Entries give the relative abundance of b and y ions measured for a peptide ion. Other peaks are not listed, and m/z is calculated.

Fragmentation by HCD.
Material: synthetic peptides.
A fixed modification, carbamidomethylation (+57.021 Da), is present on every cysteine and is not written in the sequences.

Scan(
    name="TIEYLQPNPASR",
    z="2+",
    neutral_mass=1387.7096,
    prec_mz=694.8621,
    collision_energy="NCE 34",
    peakList=[(175.119,10,"y_1"),(215.139,33,"b_2"),(262.151,2,"y_2"),(333.188,1,"y_3"),(344.182,24,"b_3"),(430.241,9,"y_4"),(507.245,8,"b_4"),(544.284,4,"y_5"),(620.329,1,"b_5"),(641.337,100,"y_6"),(769.395,36,"y_7"),(882.479,31,"y_8"),(1045.542,27,"y_9"),(1174.585,34,"y_10")]
)

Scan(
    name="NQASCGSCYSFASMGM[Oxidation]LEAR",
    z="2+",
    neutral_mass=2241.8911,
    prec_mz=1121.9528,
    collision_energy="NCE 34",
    peakList=[(175.119,54,"y_1"),(243.109,100,"b_2"),(246.156,46,"y_2"),(314.146,44,"b_3"),(375.199,15,"y_3"),(401.178,16,"b_4"),(488.283,14,"y_4"),(692.340,22,"y_6"),(823.380,14,"y_7"),(910.412,29,"y_8"),(981.449,18,"y_9"),(1128.518,10,"y_10"),(1215.550,17,"y_11")]
)

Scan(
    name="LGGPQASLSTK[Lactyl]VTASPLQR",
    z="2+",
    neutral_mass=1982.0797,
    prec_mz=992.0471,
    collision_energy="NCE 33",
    peakList=[(171.113,47,"b_2"),(175.119,40,"y_1"),(228.134,33,"b_3"),(325.187,40,"b_4"),(453.246,42,"b_5"),(524.283,59,"b_6"),(811.431,32,"b_9"),(912.479,31,"b_10"),(935.505,82,"y_18²⁺"),(1259.695,100,"y_11")]
)